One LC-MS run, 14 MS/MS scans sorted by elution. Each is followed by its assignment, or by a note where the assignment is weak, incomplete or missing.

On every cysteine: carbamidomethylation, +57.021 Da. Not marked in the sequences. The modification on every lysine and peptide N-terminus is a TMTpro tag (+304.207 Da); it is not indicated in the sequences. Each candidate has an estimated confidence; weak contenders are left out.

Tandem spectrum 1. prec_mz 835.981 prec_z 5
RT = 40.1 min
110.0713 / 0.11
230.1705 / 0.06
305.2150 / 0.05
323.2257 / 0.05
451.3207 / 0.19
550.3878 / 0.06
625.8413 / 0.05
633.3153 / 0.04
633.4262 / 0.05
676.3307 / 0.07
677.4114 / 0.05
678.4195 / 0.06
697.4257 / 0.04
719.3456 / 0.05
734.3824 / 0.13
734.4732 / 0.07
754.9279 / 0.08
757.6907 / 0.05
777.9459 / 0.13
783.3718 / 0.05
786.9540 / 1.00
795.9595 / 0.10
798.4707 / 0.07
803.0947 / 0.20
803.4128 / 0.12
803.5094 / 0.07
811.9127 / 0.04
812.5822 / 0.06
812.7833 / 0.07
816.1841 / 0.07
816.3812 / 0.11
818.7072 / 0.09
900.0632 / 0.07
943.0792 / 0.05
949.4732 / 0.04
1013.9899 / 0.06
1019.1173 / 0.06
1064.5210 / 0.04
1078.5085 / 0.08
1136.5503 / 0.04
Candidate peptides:
  RHEEQQRELEEEEENS(ph)DEDELDSHTM(ox)VK picked at isotope +1 | 0.65
  RHEEQQRELEEEEENSDEDELDS(ph)HTM(ox)VK picked at isotope +1 | 0.25
Localization is not certain.
Organism: Homo sapiens; Observed mass: 4174.869 Da (M+1 peak)
Ions assigned (top candidate):
451.32: y_1
816.38: precursor-H3PO4^5 13C
110.07: immonium H
1078.51: b_14++
734.47: y_4-CH4SO
676.33: b_13+++
798.47: y_4
816.18: precursor-H3PO4^5
550.39: y_2
1013.99: b_13++
633.43: y_3-CH4SO
625.84: y_8++
305.22: tag ion
719.35: b_14+++
697.43: y_3
949.47: b_12++
811.91: b_10-NH3++
633.32: b_12+++

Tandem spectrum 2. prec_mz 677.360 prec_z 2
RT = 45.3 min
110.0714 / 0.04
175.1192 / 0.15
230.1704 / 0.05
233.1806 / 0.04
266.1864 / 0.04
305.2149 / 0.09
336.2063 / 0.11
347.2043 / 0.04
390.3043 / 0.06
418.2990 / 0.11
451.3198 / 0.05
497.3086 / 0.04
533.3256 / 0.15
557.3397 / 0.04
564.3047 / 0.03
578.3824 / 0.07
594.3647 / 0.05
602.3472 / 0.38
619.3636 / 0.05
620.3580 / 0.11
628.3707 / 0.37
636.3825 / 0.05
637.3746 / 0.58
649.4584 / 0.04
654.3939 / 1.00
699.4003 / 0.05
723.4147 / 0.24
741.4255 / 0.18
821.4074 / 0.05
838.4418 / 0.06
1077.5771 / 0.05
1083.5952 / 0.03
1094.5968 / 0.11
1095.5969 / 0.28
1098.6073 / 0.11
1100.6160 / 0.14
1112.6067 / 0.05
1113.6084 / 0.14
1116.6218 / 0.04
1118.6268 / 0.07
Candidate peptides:
  IDS(ph)PPITAR | 0.99
Intensity explained: 52%; Organism: Homo sapiens; Observed mass: 1352.705 Da; Residues whose order the peaks leave open: P5-I6, T7-A8
Ions assigned:
654.39: y_6
602.35: b_3-H3PO4
628.37: precursor-H3PO4++
723.41: y_7-H3PO4
175.12: y_1
533.33: b_2
418.30: b_1
305.21: tag ion
390.30: a_1
838.44: y_8-H3PO4
636.38: y_6-H2O
699.40: b_4-H3PO4
557.34: y_5
347.20: y_3

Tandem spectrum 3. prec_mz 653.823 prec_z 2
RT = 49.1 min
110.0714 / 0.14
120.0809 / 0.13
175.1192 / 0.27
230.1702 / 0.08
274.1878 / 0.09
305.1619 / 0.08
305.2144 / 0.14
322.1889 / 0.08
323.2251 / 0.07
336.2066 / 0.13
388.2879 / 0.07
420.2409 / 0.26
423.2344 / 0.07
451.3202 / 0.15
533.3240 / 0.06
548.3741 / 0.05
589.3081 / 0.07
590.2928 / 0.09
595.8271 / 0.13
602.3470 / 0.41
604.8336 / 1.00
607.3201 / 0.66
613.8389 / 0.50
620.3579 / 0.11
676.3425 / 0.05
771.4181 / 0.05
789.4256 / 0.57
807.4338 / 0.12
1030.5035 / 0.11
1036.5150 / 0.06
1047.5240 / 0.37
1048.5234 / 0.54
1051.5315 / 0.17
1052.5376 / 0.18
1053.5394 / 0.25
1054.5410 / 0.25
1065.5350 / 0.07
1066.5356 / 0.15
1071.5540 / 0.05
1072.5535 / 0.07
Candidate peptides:
  DIS(ph)PSTFR | 0.99
Intensity explained: 50%; Organism: Homo sapiens; Observed mass: 1305.631 Da; Residues whose order the peaks leave open: P4-S5
Ions assigned:
604.83: precursor-H3PO4++
607.32: y_5
789.43: y_7-H3PO4
602.35: b_3-H3PO4
175.12: y_1
420.24: b_1
305.21: tag ion
120.08: immonium F
590.29: y_5-NH3
322.19: y_2
305.16: y_2-NH3
423.23: y_3
589.31: y_5-H2O
533.32: b_2
676.34: y_6-H3PO4

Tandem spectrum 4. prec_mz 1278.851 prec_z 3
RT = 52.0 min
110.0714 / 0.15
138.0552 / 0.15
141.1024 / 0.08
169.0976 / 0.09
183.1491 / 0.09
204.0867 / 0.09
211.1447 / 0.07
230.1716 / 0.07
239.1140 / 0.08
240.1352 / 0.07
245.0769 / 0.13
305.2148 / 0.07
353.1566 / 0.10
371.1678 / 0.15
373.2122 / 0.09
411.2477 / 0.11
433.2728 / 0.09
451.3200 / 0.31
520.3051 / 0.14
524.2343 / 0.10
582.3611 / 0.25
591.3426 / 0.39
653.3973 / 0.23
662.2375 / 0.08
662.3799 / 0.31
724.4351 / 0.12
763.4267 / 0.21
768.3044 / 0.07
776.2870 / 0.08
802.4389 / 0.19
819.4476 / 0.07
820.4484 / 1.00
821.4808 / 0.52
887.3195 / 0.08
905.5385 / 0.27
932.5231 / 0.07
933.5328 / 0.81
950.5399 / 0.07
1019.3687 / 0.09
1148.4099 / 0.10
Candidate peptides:
  GASAATGIPLES(ph)DEDSNDNDNDIENENCMHTN picked at isotope +1 | 0.45
  GASAATGIPLESDEDS(ph)NDNDNDIENENCMHTN picked at isotope +1 | 0.40
Localization is not certain.
Observed mass: 3833.531 Da (M+1 peak)
Ions assigned (top candidate):
820.45: b_7
933.53: b_8
591.34: b_4
662.38: b_5
905.54: a_8
763.43: b_6
802.44: b_7-H2O
371.17: y_3
110.07: immonium H
520.31: b_3
245.08: int(DE)
1148.41: y_9
353.16: y_3-H2O
183.15: int(IP-CO)
433.27: b_2
1019.37: y_8
776.29: y_6
887.32: y_7-H2O
662.24: y_5
239.11: int(HT)
305.21: tag ion
211.14: int(IP)

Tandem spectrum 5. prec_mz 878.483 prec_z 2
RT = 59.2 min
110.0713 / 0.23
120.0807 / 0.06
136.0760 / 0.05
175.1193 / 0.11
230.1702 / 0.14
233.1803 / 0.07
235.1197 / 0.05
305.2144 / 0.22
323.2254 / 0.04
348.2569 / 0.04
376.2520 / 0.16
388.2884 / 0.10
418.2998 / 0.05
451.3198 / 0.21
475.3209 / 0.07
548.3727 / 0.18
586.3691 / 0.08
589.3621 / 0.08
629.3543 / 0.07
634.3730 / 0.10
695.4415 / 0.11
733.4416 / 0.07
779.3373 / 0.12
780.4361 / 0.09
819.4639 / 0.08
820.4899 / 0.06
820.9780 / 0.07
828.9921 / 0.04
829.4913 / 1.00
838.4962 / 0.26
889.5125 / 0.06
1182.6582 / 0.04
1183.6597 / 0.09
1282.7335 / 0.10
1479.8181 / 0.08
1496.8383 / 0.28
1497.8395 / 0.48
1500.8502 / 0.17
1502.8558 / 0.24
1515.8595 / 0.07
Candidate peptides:
  AVNTQALS(ph)GAGILR picked at isotope +1 | 0.80
Observed mass: 1754.951 Da (M+1 peak)
Ions assigned:
829.49: precursor-H3PO4++ 13C
305.21: tag ion
376.25: b_1
175.12: y_1
1183.66: y_12-H3PO4 13C
589.36: b_3
586.37: y_6
475.32: b_2
889.51: b_6
348.26: a_1
1182.66: y_12-H3PO4
828.99: precursor-H3PO4++

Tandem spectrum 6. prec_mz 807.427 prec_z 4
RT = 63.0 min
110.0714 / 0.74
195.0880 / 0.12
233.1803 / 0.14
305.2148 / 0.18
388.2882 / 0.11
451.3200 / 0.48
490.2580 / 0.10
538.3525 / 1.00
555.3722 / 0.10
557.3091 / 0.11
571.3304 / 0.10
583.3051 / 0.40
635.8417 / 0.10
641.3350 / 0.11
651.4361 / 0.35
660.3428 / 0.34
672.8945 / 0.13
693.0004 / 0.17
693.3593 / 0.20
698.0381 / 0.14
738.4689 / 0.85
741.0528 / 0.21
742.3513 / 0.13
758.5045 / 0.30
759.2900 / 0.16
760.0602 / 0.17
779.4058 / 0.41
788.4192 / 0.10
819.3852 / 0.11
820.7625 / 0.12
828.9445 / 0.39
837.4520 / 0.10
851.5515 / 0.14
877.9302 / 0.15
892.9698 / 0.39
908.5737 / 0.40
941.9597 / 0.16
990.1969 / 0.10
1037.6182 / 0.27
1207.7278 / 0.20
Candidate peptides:
  YN(deam)GKS(ph)EDTAVQHGLEGLSISK | 0.90
Intensity explained: 75%; Organism: Homo sapiens; Observed mass: 3225.679 Da; Residues whose order the peaks leave open: Y1-N2, G3-D7, T8-V10
Ions assigned:
538.35: y_2
738.47: y_4
110.07: immonium H
451.32: y_1
779.41: b_9-H3PO4++
583.31: b_2
908.57: y_6
892.97: b_11-H3PO4++
828.94: b_10-H3PO4++
651.44: y_3
1037.62: y_7
693.36: b_7-H3PO4++
1207.73: y_9
305.21: tag ion
693.00: b_13+++
941.96: b_11++
877.93: b_10++
851.55: y_5
672.89: y_10++
742.35: b_7++
195.09: int(HG)
819.39: b_9-H2O++
571.33: b_5-H3PO4++

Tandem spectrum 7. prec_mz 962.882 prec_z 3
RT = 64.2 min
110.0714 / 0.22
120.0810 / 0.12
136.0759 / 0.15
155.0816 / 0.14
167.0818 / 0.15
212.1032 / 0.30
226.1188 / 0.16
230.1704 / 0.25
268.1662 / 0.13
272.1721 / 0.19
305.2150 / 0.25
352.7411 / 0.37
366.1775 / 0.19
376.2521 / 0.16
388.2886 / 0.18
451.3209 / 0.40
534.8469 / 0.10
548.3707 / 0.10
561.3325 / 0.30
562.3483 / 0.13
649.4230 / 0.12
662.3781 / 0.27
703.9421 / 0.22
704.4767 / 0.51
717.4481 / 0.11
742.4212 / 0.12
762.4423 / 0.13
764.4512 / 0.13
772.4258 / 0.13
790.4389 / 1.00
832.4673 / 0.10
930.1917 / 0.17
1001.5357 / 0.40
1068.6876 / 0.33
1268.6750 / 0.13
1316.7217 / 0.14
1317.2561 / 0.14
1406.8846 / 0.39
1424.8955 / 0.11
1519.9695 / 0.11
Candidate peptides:
  AGQTQPNPGILPIQPALT(ph)PRK picked at isotope +1 | 0.99
Intensity explained: 68%; Organism: Homo sapiens; Observed mass: 2885.624 Da (M+1 peak); Residues whose order the peaks leave open: G2-Q3, P6-N7, P8-T18, P19-R20
Ions assigned:
790.44: b_5
704.48: y_3
451.32: y_1
1001.54: b_7
1406.88: y_10-H3PO4
352.74: y_3++
1068.69: y_7-H3PO4
212.10: int(PN)
561.33: b_3
662.38: b_4
305.22: tag ion
703.94: y_10-H3PO4++
366.18: int(PNPG)
376.25: b_1
226.12: int(QP)
155.08: int(PG)
772.43: b_5-H2O
268.17: int(PGI)
762.44: a_5
1519.97: y_11-H3PO4
534.85: y_7-H3PO4++

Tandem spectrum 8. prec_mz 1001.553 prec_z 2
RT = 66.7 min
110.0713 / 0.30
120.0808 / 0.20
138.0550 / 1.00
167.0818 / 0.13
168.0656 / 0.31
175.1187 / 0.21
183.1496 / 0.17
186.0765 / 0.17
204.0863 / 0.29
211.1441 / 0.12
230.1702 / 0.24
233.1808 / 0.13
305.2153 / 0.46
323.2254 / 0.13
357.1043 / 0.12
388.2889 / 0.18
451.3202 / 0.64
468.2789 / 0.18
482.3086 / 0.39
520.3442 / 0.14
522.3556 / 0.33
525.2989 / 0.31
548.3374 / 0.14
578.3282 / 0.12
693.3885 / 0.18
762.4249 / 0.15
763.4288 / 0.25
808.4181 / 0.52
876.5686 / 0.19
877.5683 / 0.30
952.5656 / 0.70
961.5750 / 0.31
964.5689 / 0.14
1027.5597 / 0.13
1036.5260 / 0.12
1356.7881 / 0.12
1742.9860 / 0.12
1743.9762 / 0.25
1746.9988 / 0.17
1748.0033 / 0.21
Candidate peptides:
  SGVGTGPPS(ph)PIALPPLR picked at isotope +2 | 0.85
Intensity explained: 20%; Organism: Homo sapiens; Observed mass: 2001.091 Da (M+2 peak); Residues whose order the peaks leave open: S1-V3, G4-G6, P7-S9, P10-L13, P14-L16
Ions assigned:
305.22: tag ion
482.31: y_4
877.57: y_8 13C
763.43: b_6
175.12: y_1
876.57: y_8
548.34: b_3
520.34: a_3

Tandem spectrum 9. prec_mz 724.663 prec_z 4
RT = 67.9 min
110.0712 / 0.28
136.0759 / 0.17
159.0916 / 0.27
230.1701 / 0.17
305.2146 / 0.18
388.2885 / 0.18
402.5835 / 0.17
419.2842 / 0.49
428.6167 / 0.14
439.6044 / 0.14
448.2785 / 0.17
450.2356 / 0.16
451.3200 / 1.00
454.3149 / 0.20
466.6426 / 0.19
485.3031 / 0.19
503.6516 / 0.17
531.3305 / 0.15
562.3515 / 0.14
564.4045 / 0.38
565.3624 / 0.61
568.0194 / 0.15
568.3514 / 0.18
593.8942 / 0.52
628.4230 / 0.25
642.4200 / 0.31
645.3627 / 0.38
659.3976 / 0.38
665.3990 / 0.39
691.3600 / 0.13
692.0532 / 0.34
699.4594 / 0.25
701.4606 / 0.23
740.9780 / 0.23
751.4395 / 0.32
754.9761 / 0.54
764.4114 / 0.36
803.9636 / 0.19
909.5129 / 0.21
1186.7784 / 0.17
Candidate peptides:
  KLGPIS(ph)PPQPPSVSAWNK | 0.90
Intensity explained: 44%; Organism: Homo sapiens; Observed mass: 2894.623 Da; Residues whose order the peaks leave open: K1-G3, P4-Q9, P10-V13, S14-A15
Ions assigned:
451.32: y_1
565.36: y_2
754.98: b_9-H3PO4++
593.89: b_6-H3PO4++
645.36: y_9++
751.44: y_3
642.42: b_7-H3PO4++
159.09: immonium W
909.51: y_5
454.31: b_3++
803.96: b_9++
305.21: tag ion
1186.78: b_6-H3PO4

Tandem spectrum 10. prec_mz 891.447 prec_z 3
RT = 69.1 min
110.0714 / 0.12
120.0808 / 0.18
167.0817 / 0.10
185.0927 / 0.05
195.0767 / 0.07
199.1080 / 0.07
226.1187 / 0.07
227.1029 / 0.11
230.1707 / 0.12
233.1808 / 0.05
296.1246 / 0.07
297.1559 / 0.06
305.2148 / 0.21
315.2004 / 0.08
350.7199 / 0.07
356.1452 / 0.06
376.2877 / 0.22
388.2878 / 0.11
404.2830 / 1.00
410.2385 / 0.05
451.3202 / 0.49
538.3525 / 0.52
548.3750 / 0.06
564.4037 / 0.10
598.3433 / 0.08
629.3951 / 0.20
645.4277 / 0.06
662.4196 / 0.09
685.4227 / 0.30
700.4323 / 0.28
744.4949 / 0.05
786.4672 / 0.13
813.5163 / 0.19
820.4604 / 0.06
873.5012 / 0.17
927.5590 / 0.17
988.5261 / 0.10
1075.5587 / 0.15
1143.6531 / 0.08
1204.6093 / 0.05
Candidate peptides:
  VPQALNFS(ph)PEESDSTFSK picked at isotope +1 | 0.99
Intensity explained: 78%; Organism: Homo sapiens; Observed mass: 2671.319 Da (M+1 peak); Residues whose order the peaks leave open: P2-Q3, F7-E10
Ions assigned:
404.28: b_1
538.35: y_2
451.32: y_1
685.42: y_3
700.43: b_4
376.29: a_1
305.21: tag ion
629.40: b_3
813.52: b_5
120.08: immonium F
873.50: y_5
927.56: b_6
1075.56: y_7
786.47: y_4
227.10: int(PE)
988.53: y_6
1143.65: b_8-H3PO4
226.12: int(PQ)
199.11: int(PE-CO)
297.16: int(PQA)
356.15: int(PEE)
1204.61: y_8
410.24: int(PQAL)

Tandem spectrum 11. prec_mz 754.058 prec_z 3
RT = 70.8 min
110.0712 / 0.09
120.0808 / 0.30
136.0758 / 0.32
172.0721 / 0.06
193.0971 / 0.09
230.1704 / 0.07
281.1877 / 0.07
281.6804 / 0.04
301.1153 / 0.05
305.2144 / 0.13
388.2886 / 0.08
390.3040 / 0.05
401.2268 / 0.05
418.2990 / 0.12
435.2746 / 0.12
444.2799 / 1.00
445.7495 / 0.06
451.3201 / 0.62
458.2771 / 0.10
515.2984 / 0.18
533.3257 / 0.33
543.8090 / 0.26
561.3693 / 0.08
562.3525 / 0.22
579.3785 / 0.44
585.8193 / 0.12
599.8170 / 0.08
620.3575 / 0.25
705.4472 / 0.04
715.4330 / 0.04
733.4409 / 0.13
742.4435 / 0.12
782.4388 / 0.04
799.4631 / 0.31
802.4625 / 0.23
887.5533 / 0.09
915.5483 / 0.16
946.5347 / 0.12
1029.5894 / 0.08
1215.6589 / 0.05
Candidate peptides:
  IDSLS(ph)LNGEFGYQK picked at isotope +1 | 0.99
Intensity explained: 64%; Organism: Homo sapiens; Observed mass: 2259.152 Da (M+1 peak); Residues whose order the peaks leave open: S5-E9
Ions assigned:
451.32: y_1
579.38: y_2
533.33: b_2
136.08: immonium Y
799.46: y_4
120.08: immonium F
620.36: b_3
802.46: b_5-H3PO4
562.35: y_2-NH3
915.55: b_6-H3PO4
733.44: b_4
305.21: tag ion
946.53: y_5
742.44: y_3
418.30: b_1
561.37: y_2-H2O
1029.59: b_7-H3PO4
172.07: int(NG)
301.12: int(NGE)
1215.66: b_9-H3PO4
390.30: a_1
782.44: y_4-NH3
715.43: b_4-H2O
281.68: y_2-NH3++
705.45: a_4

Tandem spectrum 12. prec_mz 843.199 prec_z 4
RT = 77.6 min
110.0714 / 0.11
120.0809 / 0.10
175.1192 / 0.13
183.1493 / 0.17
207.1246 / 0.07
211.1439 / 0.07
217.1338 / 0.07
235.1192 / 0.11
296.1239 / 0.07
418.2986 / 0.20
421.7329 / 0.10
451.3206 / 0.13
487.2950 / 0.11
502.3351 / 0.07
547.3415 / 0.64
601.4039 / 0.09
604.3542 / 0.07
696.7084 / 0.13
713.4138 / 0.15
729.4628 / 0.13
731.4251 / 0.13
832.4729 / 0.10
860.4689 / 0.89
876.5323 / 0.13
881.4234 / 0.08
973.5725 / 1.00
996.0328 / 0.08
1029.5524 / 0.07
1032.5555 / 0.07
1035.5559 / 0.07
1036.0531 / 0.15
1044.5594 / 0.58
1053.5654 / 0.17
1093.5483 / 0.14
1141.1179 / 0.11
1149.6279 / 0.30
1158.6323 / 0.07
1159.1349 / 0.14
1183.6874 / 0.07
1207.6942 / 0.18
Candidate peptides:
  IEPSELPLPGGGNRS(ph)SSVPHPFQVTLLR picked at isotope +1 | 0.35
  IEPSELPLPGGGNRSS(ph)SVPHPFQVTLLR picked at isotope +1 | 0.30
  IEPSELPLPGGGNRSSS(ph)VPHPFQVTLLR picked at isotope +1 | 0.25
Localization is not certain.
Organism: Homo sapiens; Observed mass: 3368.767 Da (M+1 peak)
Ions assigned (top candidate):
860.47: b_5
547.34: b_2
1044.56: y_20-H3PO4++
418.30: b_1
1207.69: y_10
183.15: int(LP-CO)
713.41: b_4-H2O
1093.55: y_20++
175.12: y_1
729.46: y_6
731.43: b_4
876.53: y_7
235.12: int(PH)
110.07: immonium H
487.30: y_8++
832.47: a_5
120.08: immonium F
601.40: y_5
996.03: y_19-H3PO4++
604.35: y_10++
502.34: y_4
211.14: int(LP)
1032.56: b_18-H3PO4++
1183.69: b_8
207.12: int(PH-CO)

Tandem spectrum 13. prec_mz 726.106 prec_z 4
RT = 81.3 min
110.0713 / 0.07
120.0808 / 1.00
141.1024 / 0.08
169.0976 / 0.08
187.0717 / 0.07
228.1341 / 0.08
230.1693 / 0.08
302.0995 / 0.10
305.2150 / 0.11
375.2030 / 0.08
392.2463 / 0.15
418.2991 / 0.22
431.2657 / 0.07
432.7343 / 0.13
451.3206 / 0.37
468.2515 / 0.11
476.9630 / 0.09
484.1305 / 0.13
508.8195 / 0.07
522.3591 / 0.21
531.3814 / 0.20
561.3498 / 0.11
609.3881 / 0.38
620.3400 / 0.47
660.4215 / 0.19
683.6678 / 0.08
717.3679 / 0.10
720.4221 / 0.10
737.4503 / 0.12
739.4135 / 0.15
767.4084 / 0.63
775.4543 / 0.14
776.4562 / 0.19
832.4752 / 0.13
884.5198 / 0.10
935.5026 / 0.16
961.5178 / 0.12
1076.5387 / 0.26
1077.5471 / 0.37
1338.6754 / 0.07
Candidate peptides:
  SPMFPALGEAS(ph)SDDDLFQSAK | 0.50
  SPMFPALGEASS(ph)DDDLFQSAK | 0.40
Localization is not certain.
Observed mass: 2900.395 Da
Ions assigned (top candidate):
120.08: immonium F
767.41: b_4
620.34: b_3
609.39: y_3
451.32: y_1
522.36: y_2
935.50: b_6
392.25: b_1
739.41: a_4
737.45: y_4
305.22: tag ion
884.52: y_5
720.42: y_4-NH3
141.10: int(PA-CO)
169.10: int(PA)
187.07: int(GE)

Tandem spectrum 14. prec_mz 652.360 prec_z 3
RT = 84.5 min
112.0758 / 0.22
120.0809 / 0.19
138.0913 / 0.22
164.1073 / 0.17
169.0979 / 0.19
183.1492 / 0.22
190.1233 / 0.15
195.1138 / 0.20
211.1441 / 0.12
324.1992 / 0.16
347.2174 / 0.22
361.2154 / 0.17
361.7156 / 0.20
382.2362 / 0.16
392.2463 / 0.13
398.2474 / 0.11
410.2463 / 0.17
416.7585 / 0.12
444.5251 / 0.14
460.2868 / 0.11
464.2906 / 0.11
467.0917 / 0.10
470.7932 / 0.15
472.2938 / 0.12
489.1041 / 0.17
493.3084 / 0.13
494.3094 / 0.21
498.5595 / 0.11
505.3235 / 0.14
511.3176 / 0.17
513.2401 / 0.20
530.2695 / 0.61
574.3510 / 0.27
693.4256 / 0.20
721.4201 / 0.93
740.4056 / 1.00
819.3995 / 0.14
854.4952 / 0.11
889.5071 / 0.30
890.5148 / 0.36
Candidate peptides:
  SIS(ph)FPALLPIPGSNR picked at isotope +2 | 0.99
Intensity explained: 52%; Organism: Homo sapiens; Observed mass: 1954.058 Da (M+2 peak); Residues whose order the peaks leave open: I2-F4, P5-L8, P9-I10, P11-R15
Ions assigned:
740.41: y_7
721.42: b_4-H3PO4
530.27: y_5
890.51: b_6-H3PO4 13C
889.51: b_6-H3PO4
574.35: b_3-H3PO4
183.15: int(LP-CO)
513.24: y_5-NH3
120.08: immonium F
169.10: int(PA)
819.40: b_4
392.25: b_1
211.14: int(LP)

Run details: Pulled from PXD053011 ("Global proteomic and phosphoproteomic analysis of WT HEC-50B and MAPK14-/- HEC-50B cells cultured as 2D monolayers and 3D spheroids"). Sample origin: Homo sapiens. Sample details: strain: HEC-50B; material: cells; time: 12 days culture; extract: phosphopeptides (Fe-NTA enrichment); mixed conditions: wild type and MAPK14 knockout, 2D monolayer and 3D spheroid; fraction: 3. Enzyme used for proteolysis: trypsin. Acquisition details: instrument Orbitrap Exploris 480, fragmentation HCD.